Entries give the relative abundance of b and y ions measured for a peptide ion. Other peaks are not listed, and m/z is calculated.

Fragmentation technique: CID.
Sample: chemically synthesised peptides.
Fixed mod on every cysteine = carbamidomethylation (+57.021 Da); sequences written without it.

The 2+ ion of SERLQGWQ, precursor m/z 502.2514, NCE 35
147.076  19 y1 / 217.082  4 b2 / 243.637  4 b4^2
333.156  15 y2 / 373.183  16 b3 / 390.177  38 y3
429.217  21 b7^2 / 458.735  3 y7^2 / 486.267  21 b4
518.236  11 y4 / 614.326  90 b5 / 631.320  10 y5
671.347  17 b6 / 787.421  9 y6 / 857.426  100 b7

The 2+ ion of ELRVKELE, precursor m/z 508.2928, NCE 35
243.134  8 b2 / 261.145  24 y2 / 378.224  8 b6^2
399.235  12 b3 / 434.766  36 b7^2 / 443.771  100 y7^2
498.303  12 b4 / 617.350  4 y5 / 626.398  40 b5
755.441  28 b6 / 773.452  4 y6 / 868.525  12 b7

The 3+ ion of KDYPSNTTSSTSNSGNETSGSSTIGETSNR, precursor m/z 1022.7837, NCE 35
376.194  7 y3 / 388.698  2 y7^2 / 407.193  7 b3
477.242  24 y4 / 591.277  2 b5 / 598.281  2 y12^2
606.284  9 y5 / 648.805  10 y13^2 / 663.306  100 y6
705.320  6 b6 / 713.326  2 y14^2 / 735.821  2 b14^2
764.332  1 b15^2 / 770.348  2 y15^2 / 776.390  26 y7
798.858  5 y16^2 / 806.368  7 b7 / 821.353  2 b16^2
842.374  11 y17^2 / 877.437  30 y8 / 885.874  20 b17^2
899.396  6 y18^2 / 907.416  15 b8 / 936.398  13 b18^2
942.912  16 y19^2 / 964.469  24 y9 / 979.914  6 b19^2
993.436  12 y20^2 / 994.448  16 b9 / 1008.425  5 b20^2
1036.952  4 y21^2 / 1051.501  14 y10 / 1080.468  12 y22^2
1081.480  12 b10 / 1095.457  4 b22^2 / 1108.523  31 y11
1130.992  7 y23^2 / 1145.981  9 b23^2 / 1181.516  6 y24^2
1182.527  10 b11 / 1195.555  34 y12 / 1202.523  30 b24^2
1231.033  5 b25^2 / 1238.537  2 y25^2 / 1269.559  8 b12
1282.053  2 y26^2 / 1295.555  19 b26^2 / 1296.603  28 y13
1330.579  24 y27^2 / 1346.079  9 b27^2 / 1383.602  10 b13
1389.595  3 b28^2 / 1412.111  7 y28^2 / 1425.645  4 y14
1446.616  5 b29^2 / 1470.634  6 b14 / 1527.656  2 b15
1539.688  2 y15 / 1596.710  3 y16 / 1641.699  2 b16
1683.742  2 y17 / 1770.741  2 b17 / 1871.789  1 b18

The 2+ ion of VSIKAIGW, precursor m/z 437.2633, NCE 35
187.108  34 b2 / 205.097  27 y1 / 262.119  66 y2
300.192  2 b3 / 335.218  1 b7^2 / 344.213  10 y6^2
375.203  5 y3 / 387.729  2 y7^2 / 428.287  66 b4
446.240  4 y4 / 499.324  5 b5 / 574.335  35 y5
612.408  74 b6 / 669.429  50 b7 / 687.419  100 y6
774.451  39 y7

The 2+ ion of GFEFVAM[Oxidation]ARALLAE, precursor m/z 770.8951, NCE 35
332.182  8 y3 / 334.140  2 b3 / 445.266  1 y4
445.742  2 y8^2 / 516.303  5 y5 / 548.766  2 b10^2
580.277  7 b5 / 605.308  12 b11^2 / 651.314  5 b6
661.850  64 b12^2 / 668.850  3 y12^2 / 672.404  9 y6
697.368  100 b13^2 / 742.384  5 y13^2 / 743.441  15 y7
798.349  4 b7 / 869.386  6 b8 / 890.476  6 y8
961.514  10 y9 / 1025.487  9 b9 / 1060.582  2 y10
1096.524  5 b10 / 1207.650  3 y11 / 1209.609  22 b11
1322.693  19 b12

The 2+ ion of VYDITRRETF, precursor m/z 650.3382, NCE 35
263.139  4 b2 / 267.134  4 y2 / 378.166  13 b3
405.217  3 y6^2 / 452.754  13 b7^2 / 461.759  100 y7^2
517.275  33 b8^2 / 519.272  14 y8^2 / 552.278  7 y4
567.799  47 b9^2 / 592.298  3 b5 / 600.804  6 y9^2
748.399  4 b6 / 1037.537  1 y8

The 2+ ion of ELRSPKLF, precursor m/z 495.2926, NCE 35
166.086  7 y1 / 243.134  1 b2 / 279.170  19 y2
356.211  6 b6^2 / 399.235  18 b3 / 407.265  1 y3
412.753  100 b7^2 / 430.771  25 y7^2 / 486.267  58 b4
504.318  1 y4 / 583.320  10 b5 / 711.415  38 b6
747.451  2 y6 / 824.499  5 b7

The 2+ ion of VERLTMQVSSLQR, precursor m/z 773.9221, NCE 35
229.118  1 b2 / 303.178  2 y2 / 365.699  2 b6^2
385.219  10 b3 / 416.262  3 y3 / 429.729  1 b7^2
474.750  2 y8^2 / 479.263  1 b8^2 / 498.303  8 b4
503.294  7 y4 / 566.295  1 b10^2 / 581.816  2 y10^2
590.326  19 y5 / 599.351  4 b5 / 622.837  3 b11^2
659.867  100 y11^2 / 686.866  4 b12^2 / 689.394  13 y6
724.388  5 y12^2 / 730.392  19 b6 / 817.453  16 y7
858.450  14 b7 / 948.493  21 y8 / 957.519  18 b8
1044.551  9 b9 / 1049.541  36 y9 / 1131.583  10 b10
1162.625  32 y10 / 1244.667  14 b11 / 1372.725  24 b12

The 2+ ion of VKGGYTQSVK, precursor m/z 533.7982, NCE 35
228.171  9 b2 / 420.217  2 y8^2 / 461.272  2 y4
484.264  25 y9^2 / 505.277  2 b5 / 562.320  3 y5
725.383  2 y6 / 734.383  1 b7 / 782.404  4 y7
821.415  3 b8 / 839.426  100 y8 / 920.484  5 b9

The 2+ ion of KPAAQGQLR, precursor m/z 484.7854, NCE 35
175.119  4 y1 / 226.155  9 b2 / 288.203  1 y2
297.192  4 b3 / 336.693  2 y6^2 / 368.229  6 b4
372.212  2 y7^2 / 416.262  1 y3 / 420.738  100 y8^2
473.283  20 y4 / 496.288  2 b5 / 553.309  1 b6
601.342  13 y5 / 672.379  24 y6 / 743.416  32 y7
794.452  4 b8 / 840.469  48 y8